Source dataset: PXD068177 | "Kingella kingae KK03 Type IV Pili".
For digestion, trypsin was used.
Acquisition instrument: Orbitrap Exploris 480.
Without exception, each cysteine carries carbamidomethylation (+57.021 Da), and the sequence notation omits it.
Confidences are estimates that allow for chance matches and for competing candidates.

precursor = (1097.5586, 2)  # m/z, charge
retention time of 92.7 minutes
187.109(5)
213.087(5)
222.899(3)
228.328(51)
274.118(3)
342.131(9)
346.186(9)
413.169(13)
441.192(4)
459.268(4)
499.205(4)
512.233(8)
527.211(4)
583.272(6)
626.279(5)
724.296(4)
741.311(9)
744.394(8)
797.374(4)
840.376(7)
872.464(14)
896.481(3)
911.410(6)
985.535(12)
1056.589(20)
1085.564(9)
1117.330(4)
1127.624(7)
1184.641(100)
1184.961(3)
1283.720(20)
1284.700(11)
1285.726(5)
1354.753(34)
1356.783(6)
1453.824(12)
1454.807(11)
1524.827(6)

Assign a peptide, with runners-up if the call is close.
1. DVNPDEAVAVGAAIQGEVLGGGR, probability 99%

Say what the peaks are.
{"a2": 187.11, "internal PD": 213.09, "internal PDE": 342.13, "y4": 346.19, "internal PDEA": 413.17, "y5": 459.27, "internal PDEAVA": 583.27, "b7-NH3": 724.30, "b7": 741.31, "y8": 744.39, "b8": 840.38, "y9": 872.46, "b9": 911.41, "y10": 985.54, "y11": 1056.59, "y12": 1127.62, "y13": 1184.64, "y14": 1283.72, "y15": 1354.75, "y16": 1453.82, "y17": 1524.83}

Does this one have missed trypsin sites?
It has none.

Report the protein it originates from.
Chaperone protein DnaK (dnaK, A0AAX2J2T9), residues 364 to 386.

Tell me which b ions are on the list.
b7, b8 and b9.

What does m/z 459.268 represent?
That's y5 at m/z 459.268, in other words the last 5 residues (LGGGR), charge 1+.